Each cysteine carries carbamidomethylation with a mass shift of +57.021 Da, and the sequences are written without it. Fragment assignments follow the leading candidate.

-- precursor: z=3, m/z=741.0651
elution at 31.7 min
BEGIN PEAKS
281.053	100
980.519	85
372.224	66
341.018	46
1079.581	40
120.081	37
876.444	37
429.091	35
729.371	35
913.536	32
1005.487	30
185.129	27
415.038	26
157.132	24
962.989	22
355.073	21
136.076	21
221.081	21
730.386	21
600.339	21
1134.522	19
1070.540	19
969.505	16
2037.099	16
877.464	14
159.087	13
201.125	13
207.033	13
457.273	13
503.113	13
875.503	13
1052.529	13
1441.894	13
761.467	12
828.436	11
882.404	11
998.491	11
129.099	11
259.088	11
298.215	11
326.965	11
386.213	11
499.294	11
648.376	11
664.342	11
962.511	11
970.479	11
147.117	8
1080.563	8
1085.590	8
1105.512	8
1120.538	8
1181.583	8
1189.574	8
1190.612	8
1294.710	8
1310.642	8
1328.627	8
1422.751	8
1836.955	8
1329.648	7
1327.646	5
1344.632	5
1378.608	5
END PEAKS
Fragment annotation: 980.519: y9; 1079.581: y10; 1422.751: y13; 1836.955: y16; 962.511: y17²⁺; 2037.099: y18; 185.129: b2; 298.215: b3; 157.132: a2
Likeliest peptide: AILSWDIETIVPSHGNLVEK 90%
Mods: none; Calculated monoisotopic mass: 2220.1790 Da; Precursor mass error: -2.5 ppm; Bond coverage: 6 of 19; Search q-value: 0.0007; Neutral mass: 2220.173 Da

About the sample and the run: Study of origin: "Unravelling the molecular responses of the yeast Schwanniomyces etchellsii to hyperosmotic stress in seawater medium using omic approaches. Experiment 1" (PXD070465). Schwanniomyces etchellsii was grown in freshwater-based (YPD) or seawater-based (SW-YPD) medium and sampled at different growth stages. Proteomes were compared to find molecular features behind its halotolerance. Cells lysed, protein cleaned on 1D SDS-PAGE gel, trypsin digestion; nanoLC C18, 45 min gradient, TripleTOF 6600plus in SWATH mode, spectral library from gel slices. Proteolytic enzyme: trypsin. Instrument: TripleTOF 6600+.